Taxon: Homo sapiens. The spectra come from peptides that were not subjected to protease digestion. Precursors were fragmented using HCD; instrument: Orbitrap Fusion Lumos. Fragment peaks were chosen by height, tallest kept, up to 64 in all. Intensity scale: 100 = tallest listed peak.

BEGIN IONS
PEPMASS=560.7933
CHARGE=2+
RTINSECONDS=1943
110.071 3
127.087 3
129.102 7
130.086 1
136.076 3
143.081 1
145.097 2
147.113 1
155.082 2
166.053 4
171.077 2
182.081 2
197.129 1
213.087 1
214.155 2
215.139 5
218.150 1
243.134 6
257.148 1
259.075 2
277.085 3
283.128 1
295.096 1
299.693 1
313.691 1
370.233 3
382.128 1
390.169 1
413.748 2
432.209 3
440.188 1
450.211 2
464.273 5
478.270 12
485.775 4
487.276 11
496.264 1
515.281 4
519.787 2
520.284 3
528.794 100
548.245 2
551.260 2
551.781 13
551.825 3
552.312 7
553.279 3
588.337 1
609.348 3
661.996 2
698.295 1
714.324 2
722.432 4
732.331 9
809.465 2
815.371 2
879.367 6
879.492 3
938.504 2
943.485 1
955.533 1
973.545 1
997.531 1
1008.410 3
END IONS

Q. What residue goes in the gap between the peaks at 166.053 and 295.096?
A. The spacing of 129.043 matches glutamate (E), whose residue mass is 129.043.

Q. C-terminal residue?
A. M, methionine.

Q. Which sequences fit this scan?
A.
  RRAEILSEM[+15.9949]: 99%

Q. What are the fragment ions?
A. 166.053 y1, 257.148 b4^2, 277.085 y2-18, 295.096 y2, 313.691 b5^2, 370.233 b6^2, 382.128 y3, 413.748 b7^2, 478.270 b8^2, 496.264 b4-17, 528.794 precursor-64^2, 609.348 b5-17, 722.432 b6-17, 809.465 b7-17, 938.504 b8-17, 955.533 b8

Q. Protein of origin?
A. 2'-5'-oligoadenylate synthase 3 (OAS3, Q9Y6K5), residues 93 to 101.

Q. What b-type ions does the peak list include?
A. b4, b5, b6, b7 and b8.

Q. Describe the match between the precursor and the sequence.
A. Calculated m/z: 560.7926; error: +1.3 ppm.

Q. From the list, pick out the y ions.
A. y1, y2 and y3.